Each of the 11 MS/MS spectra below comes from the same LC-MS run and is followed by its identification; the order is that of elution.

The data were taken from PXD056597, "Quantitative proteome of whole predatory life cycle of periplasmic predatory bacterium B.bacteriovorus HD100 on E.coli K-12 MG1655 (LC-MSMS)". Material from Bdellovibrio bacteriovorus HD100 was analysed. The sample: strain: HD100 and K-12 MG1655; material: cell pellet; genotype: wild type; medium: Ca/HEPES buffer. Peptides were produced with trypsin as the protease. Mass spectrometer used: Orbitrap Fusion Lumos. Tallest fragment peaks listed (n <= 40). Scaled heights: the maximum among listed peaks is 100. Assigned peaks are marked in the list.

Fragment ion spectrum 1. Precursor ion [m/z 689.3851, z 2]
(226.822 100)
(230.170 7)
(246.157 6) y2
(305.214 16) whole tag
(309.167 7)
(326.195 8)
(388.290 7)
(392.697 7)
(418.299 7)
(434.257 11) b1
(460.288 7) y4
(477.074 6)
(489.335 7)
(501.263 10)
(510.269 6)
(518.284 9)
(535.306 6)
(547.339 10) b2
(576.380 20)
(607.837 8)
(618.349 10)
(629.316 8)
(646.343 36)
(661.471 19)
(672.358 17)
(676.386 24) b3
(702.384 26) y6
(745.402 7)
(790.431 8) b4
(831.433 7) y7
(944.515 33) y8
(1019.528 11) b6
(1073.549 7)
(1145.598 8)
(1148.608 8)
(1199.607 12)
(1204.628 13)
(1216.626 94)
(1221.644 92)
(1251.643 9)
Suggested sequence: [TMTpro]-ELENQTLAR
ID confidence: firm
Other contenders: none close
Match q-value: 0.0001; Neutral mass: 1376.756 Da

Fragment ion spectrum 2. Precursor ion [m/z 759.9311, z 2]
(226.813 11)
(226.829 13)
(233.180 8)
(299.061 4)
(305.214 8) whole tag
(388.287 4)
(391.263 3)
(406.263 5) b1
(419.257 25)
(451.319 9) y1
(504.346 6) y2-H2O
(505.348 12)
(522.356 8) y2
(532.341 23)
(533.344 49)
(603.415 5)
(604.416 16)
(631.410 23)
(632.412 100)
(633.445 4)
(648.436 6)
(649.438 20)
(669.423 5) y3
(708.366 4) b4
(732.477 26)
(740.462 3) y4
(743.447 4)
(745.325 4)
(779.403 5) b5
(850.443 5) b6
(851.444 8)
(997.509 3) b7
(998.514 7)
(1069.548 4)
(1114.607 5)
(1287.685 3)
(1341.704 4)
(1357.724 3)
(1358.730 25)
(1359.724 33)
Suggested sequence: [TMTpro]-TGMNAAFAK[TMTpro]
ID confidence: good
Other contenders: none close
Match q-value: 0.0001; Neutral mass: 1517.848 Da

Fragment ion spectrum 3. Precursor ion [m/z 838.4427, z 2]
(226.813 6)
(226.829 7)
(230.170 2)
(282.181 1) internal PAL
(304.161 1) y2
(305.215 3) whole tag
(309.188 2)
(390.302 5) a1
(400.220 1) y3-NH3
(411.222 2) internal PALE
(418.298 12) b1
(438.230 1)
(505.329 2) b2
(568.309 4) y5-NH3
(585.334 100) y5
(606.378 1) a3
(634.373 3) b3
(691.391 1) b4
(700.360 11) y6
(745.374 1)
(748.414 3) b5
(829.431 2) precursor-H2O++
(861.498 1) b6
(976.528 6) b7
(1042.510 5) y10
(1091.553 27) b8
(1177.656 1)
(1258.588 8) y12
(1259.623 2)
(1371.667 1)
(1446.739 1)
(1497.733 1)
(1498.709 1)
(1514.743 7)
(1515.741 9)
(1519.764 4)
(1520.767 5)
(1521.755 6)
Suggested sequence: [TMTpro]-ISEGGIDDPALER
ID confidence: firm
Other contenders: none close
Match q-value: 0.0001; Neutral mass: 1674.871 Da

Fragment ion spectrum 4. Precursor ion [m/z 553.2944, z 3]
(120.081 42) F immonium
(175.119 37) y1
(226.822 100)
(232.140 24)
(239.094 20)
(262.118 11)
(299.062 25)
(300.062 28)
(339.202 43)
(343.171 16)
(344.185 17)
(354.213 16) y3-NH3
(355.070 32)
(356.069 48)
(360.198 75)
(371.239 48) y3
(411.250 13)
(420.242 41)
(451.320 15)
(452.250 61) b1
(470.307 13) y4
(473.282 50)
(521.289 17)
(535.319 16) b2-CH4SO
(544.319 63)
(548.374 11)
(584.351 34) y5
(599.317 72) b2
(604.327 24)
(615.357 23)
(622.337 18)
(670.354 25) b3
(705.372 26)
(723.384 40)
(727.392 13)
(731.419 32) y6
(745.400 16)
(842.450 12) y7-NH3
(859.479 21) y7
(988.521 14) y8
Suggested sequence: [TMTpro]-M[Oxidation]FAEQFNVPVR
ID confidence: firm
Other contenders: none close
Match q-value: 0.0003; Neutral mass: 1656.861 Da

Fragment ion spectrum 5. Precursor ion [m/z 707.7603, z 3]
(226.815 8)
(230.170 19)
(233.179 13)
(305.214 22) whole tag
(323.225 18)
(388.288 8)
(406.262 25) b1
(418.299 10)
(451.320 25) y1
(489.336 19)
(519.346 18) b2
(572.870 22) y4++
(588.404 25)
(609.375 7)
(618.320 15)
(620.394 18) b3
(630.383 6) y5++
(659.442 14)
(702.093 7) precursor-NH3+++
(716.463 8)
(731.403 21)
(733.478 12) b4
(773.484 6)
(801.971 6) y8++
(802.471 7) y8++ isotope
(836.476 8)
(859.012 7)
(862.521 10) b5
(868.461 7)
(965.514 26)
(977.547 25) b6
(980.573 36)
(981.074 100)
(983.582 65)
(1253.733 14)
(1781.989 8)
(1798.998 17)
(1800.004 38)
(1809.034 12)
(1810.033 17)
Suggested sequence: [TMTpro]-TITLEDFNK[TMTpro]K[TMTpro]
ID confidence: firm
Other contenders: none close
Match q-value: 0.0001; Neutral mass: 2120.259 Da

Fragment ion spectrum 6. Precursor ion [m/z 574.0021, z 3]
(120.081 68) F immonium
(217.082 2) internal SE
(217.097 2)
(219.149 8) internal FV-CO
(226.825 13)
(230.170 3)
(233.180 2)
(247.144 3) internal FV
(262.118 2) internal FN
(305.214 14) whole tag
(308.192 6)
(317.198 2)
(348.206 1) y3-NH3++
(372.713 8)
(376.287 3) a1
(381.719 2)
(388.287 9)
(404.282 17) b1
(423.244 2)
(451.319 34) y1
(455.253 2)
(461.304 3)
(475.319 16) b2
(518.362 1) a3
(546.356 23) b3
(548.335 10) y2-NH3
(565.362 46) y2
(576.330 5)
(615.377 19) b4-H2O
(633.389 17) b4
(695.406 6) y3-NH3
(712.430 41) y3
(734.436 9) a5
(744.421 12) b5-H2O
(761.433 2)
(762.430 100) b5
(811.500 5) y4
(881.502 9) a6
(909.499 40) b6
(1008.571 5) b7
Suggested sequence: [TMTpro]-VAASEFVFNK[TMTpro]
ID confidence: firm
Other contenders: none close
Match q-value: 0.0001; Neutral mass: 1718.984 Da

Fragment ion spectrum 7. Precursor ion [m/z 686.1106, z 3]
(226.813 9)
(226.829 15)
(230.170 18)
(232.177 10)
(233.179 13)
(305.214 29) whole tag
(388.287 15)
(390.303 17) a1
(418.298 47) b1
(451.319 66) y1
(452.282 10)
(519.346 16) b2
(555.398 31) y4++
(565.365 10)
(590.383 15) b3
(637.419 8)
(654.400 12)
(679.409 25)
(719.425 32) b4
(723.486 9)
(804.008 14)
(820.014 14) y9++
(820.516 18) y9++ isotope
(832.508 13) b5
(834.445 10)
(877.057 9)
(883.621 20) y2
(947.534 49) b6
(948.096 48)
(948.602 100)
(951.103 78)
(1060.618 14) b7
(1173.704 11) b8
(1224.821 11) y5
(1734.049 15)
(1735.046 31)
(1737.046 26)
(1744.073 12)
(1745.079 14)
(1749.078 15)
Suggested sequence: [TMTpro]-ITAEIDIIK[TMTpro]K[TMTpro]
ID confidence: firm
Other contenders: none close
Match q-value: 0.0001; Neutral mass: 2055.310 Da

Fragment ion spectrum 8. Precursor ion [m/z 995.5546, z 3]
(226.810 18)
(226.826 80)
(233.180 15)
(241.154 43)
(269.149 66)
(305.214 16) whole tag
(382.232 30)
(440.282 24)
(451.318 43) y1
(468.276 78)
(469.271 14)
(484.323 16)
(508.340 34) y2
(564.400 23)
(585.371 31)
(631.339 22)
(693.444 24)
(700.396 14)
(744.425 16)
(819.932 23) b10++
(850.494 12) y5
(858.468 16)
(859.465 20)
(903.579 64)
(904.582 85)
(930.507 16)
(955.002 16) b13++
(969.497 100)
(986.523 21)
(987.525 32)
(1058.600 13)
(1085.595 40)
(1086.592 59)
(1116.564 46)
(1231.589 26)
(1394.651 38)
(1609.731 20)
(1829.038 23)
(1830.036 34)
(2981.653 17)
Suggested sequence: [TMTpro]-K[TMTpro]YGTSDSGSFVNGLLDQVGK[TMTpro]
ID confidence: good
Other contenders: none close
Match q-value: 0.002; Neutral mass: 2983.642 Da
Probable co-eluting peptide: [TMTpro]-YYLNAGVPIEIK[TMTpro] (2+, m/z 994.59): y2 (564.400); b2 (631.339); y3 (693.444); b3 (744.425); b4 (858.468); y5 (903.579); b6 (986.523); b7 (1085.595)

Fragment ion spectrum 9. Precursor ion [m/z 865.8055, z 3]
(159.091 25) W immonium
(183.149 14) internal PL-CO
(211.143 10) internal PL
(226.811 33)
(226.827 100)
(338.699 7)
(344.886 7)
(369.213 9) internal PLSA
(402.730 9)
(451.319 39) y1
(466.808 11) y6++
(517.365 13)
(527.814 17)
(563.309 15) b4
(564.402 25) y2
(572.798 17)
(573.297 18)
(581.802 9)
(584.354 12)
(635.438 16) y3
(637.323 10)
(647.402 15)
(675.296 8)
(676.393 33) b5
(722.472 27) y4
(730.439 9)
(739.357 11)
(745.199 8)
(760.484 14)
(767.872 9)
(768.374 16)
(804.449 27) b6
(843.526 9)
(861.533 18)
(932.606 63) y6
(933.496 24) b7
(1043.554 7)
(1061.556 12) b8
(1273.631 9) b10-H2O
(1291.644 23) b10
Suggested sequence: [TMTpro]-GGGSIQEQTEWWPLSALK[TMTpro]
ID confidence: firm
Other contenders: none close
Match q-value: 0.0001; Neutral mass: 2594.395 Da

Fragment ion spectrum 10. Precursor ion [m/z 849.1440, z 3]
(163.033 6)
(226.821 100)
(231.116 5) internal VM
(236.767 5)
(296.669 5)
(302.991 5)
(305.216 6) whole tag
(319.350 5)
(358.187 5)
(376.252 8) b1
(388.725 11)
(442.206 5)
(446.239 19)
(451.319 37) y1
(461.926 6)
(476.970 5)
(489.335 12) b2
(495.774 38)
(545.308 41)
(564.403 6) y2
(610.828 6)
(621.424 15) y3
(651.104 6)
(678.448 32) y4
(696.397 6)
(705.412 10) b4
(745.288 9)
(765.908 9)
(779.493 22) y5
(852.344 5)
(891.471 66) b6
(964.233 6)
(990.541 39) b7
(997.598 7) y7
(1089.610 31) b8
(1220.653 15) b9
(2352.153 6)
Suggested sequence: [TMTpro]-AISEADVVMLNTFATGGLK[TMTpro]
ID confidence: firm
Other contenders: none close
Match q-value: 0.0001; Neutral mass: 2544.410 Da

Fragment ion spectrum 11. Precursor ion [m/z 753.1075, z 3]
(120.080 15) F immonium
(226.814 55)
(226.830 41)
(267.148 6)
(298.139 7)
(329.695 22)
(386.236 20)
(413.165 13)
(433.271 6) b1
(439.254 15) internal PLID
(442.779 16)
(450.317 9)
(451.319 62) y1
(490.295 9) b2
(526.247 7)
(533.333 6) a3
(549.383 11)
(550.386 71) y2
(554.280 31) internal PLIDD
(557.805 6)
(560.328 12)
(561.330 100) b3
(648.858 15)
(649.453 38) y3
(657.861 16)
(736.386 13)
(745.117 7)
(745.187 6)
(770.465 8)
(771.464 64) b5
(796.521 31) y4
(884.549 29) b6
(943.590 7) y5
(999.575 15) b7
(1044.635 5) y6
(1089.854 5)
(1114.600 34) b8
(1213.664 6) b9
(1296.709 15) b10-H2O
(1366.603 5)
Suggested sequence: [TMTpro]-QGAPLIDDVTFFVVK[TMTpro]
ID confidence: firm
Other contenders: none close
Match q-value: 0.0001; Neutral mass: 2256.301 Da